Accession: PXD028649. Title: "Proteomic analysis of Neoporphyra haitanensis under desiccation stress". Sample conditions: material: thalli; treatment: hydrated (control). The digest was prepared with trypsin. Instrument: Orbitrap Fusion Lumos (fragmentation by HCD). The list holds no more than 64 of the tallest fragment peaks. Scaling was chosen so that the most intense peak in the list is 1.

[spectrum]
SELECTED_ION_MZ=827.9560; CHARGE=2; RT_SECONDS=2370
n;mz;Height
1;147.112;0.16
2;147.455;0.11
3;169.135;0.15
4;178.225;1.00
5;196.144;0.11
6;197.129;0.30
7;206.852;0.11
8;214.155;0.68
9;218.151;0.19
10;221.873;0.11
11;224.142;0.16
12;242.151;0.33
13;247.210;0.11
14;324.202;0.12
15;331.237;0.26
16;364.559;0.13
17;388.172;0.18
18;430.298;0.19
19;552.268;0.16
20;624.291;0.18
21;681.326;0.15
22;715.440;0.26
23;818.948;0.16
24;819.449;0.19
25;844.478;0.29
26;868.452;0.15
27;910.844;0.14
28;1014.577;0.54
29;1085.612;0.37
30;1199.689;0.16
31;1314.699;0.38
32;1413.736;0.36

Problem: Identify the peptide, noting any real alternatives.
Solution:
- QIVDNAGLEGEVVLAK (very strong)

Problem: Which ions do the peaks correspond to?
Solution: y1 +K = 147.112; y2 +A = 218.151; y3 +L = 331.237; y4 +V = 430.298; y7 +GEV = 715.440; y8 +E = 844.478; y10 +GL = 1014.577; y11 +A = 1085.612; y13 +DN = 1314.699; y14 +V = 1413.736; b2 +QI = 242.151; b2-H2O = 224.142; b5-H2O = 552.268; b6-NH3 = 624.291; b7-NH3 = 681.326; a2 = 214.155; prec-H2O++ = 818.948; prec-NH3++ = 819.449

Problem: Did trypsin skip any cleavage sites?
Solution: Zero missed sites.

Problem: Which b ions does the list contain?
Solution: b2.